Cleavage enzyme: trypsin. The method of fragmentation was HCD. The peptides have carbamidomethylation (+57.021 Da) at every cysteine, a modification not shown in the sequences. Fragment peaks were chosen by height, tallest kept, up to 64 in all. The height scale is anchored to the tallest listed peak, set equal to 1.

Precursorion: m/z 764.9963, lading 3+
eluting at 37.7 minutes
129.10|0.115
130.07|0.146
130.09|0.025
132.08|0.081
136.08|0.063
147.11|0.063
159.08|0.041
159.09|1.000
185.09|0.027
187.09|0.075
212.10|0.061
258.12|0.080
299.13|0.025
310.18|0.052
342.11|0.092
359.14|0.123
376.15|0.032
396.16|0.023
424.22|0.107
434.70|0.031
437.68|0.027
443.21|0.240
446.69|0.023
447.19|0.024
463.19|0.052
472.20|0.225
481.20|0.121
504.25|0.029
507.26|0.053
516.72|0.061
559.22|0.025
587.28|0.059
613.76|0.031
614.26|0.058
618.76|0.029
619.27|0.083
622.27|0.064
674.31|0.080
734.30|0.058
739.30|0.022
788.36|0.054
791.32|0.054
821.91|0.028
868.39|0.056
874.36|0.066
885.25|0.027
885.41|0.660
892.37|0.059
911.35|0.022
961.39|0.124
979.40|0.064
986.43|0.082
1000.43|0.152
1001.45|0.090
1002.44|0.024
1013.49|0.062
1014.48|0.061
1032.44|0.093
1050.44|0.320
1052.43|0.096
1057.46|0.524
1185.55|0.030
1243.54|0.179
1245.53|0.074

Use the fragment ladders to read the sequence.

Given a precursor m/z of 764.9963 and a charge of 3+, the neutral mass equals 2291.967 Da.

The y ladder begins at 19.018 (water plus a proton) and is read from the C-terminus:
y1 147.11: +128.09 = K
y2 310.18: +163.07 = Y
y3 424.22: +114.04 = N
y4 587.28: +163.06 = Y
y5 674.31: +87.03 = S
y6 788.36: +114.05 = N
y7 885.41: +97.05 = P
y8 1000.43: +115.02 = D
y9 1057.46: +57.03 = G
y10 1243.54: +186.08 = W
Last y ion to whole peptide (MH+): 1049.43 = an unassigned stretch

b series, N-terminal end first, starting from the mass of a proton (1.007):
b? 504.25: +503.24 = an unassigned stretch
b? 619.27: +115.02 = D
b? 734.30: +115.03 = D
b? 791.32: +57.02 = G
b? 892.37: +101.05 = T
b? 979.40: +87.03 = S
b? 1050.44: +71.04 = A

These singly charged ions give only part of the sequence: {503.24}DDGTSAWGDPNSYNYK.

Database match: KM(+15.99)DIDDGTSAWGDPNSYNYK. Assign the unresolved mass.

The gap of 503.24 is KM(+15.99)DI, calculated 503.241.
Peptide mass: 2291.964 Da (calculated).

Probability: 99%
Fragment ions: 147.11 -> y1 | 310.18 -> y2 | 424.22 -> y3 | 587.28 -> y4 | 674.31 -> y5 | 788.36 -> y6 | 885.41 -> y7 | 443.21 -> y7++ | 1000.43 -> y8 | 1057.46 -> y9 | 1243.54 -> y10 | 622.27 -> y10++ | 504.25 -> b4 | 619.27 -> b5 | 734.30 -> b6 | 791.32 -> b7 | 892.37 -> b8 | 446.69 -> b8++ | 979.40 -> b9 | 1050.44 -> b10 | 618.76 -> b11++ | 129.10 -> y1-H2O | 130.09 -> y1-NH3 | 868.39 -> y7-NH3 | 434.70 -> y7-NH3++ | 613.76 -> y10-NH3++ | 258.12 -> b2-H2O | 359.14 -> b6-NH3++ | 874.36 -> b8-H2O | 437.68 -> b8-H2O++ | 961.39 -> b9-H2O | 481.20 -> b9-H2O++ | 1032.44 -> b10-H2O | 516.72 -> b10-H2O++ | 212.10 -> PN internal | 299.13 -> PNS internal | 376.15 -> M(+15.99)DI internal | 739.30 -> PNSYNY internal | 136.08 -> Y immonium | 159.09 -> W immonium